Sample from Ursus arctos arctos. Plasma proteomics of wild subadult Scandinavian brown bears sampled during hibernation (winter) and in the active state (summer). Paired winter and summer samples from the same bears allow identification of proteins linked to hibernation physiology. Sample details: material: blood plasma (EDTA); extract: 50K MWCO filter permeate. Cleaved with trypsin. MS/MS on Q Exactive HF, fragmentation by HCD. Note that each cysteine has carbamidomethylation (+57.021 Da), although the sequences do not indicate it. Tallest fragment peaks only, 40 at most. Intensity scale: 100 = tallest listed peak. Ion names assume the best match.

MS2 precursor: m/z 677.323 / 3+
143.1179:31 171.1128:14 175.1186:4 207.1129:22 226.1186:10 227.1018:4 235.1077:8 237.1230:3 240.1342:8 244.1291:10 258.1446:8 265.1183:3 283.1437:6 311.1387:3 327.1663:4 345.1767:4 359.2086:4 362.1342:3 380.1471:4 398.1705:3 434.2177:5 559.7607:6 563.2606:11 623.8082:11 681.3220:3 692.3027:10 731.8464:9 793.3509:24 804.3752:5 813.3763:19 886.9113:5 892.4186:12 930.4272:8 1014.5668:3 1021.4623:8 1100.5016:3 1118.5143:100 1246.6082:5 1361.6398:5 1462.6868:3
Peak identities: y1 175.1186; y3 434.2177; y4 563.2606; y5 692.3027; y6 793.3509; y7 892.4186; y8 1021.4623; y9 1118.5143; y9(2+) 559.7607; y10 1246.6082; y10(2+) 623.8082; y11 1361.6398; y11(2+) 681.3220; y12 1462.6868; y12(2+) 731.8464; y13(2+) 813.3763; y14(2+) 886.9113; y15(2+) 930.4272; b2 171.1128; b3 258.1446; y9-18 1100.5016; y13-18(2+) 804.3752; b3-18 240.1342; a2 143.1179; int(SF-28) 207.1129; int(PE) 227.1018; int(SF) 235.1077; int(YT-28) 237.1230; int(DK) 244.1291; int(YT) 265.1183; int(FY-28) 283.1437; int(FY) 311.1387; int(TDK-18) 327.1663; int(TDK) 345.1767; int(YTD-18) 362.1342; int(YTD) 380.1471; int(SFY) 398.1705
Assignment: GLSFYTDKPEVTEEQMR
Posterior probability: 0.99
Modifications: none
Intensity explained: 96%
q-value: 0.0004
Observed mass: 2028.947 Da
Residues the ladder does not order: G1-L2, Q15-M16